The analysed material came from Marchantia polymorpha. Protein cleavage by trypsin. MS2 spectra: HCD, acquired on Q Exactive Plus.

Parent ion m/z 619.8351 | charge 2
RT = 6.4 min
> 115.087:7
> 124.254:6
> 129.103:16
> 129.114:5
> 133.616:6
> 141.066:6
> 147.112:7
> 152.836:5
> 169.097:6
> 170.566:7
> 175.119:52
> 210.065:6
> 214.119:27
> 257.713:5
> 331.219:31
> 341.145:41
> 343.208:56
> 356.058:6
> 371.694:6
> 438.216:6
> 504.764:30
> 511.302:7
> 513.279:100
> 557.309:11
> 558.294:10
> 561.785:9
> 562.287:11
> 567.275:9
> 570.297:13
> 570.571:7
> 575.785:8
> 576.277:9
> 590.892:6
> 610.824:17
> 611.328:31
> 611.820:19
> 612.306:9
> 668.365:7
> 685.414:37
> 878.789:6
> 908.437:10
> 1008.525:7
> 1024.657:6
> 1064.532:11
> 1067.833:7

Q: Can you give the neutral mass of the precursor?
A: Take the m/z, subtract 1.00728, multiply what remains by 2, and you get 1237.656 Da.

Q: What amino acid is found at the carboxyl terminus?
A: Arginine, written R.

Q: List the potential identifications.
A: VNPAGDKPERR (prob. 95%)

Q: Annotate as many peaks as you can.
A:
y1+ 175.119
y2+ 331.219
y4+ 557.309
y5+ 685.414
y5++ 343.208
y9++ 513.279
y10++ 570.297
b2+ 214.119
b9+ 908.437
b10+ 1064.532
y9-NH3+ 1008.525
y9-NH3++ 504.764
y10-NH3++ 561.785
p-H2O++ 610.824
p-NH3++ 611.328
int(PA) 169.097
int(PAGD) 341.145
imm. R 129.114
y10-NH3++ iso1 562.287

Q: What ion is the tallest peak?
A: The peak at m/z 513.279 is y9++: the last 9 residues (PAGDKPERR), charge 2+.

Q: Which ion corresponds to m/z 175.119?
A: The peak at m/z 175.119 comes from y1+, that is, the last residue (R), charge 1+.

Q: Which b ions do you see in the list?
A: b2, b9 and b10.